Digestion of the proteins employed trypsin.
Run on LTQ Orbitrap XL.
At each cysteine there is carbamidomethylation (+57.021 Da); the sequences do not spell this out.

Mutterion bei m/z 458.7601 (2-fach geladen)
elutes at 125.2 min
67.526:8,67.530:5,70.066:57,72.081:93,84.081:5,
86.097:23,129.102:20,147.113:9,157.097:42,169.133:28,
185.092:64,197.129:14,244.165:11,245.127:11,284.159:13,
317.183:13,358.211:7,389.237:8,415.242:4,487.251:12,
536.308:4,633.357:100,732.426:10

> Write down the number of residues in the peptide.
8 residues.

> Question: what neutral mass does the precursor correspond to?
Result 915.506 Da; calc: (m/z − 1.00728) × 2.

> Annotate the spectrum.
{"immonium P": 70.066, "immonium V": 72.081, "immonium K-NH3": 84.081, "immonium L/I": 86.097, "y1-H2O": 129.102, "y1": 147.113, "a2": 157.097, "internal PV-CO": 169.133, "b2": 185.092, "internal PV": 197.129, "internal PF": 245.127, "b3": 284.159, "y5^2": 317.183, "internal PFL": 358.211, "y3": 389.237, "y7^2": 415.242, "internal PFLE": 487.251, "y4": 536.308, "y5": 633.357, "y6": 732.426}

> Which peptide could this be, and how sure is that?
1. SPVPFLEK, probability 0.99

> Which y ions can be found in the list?
y1, y3, y4, y5, y6 and y7.

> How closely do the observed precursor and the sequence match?
Calculated m/z 458.7606 implies an error of -1.0 ppm.

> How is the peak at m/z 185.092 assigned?
The peak at m/z 185.092 is b2: the first 2 residues (SP), charge 1+.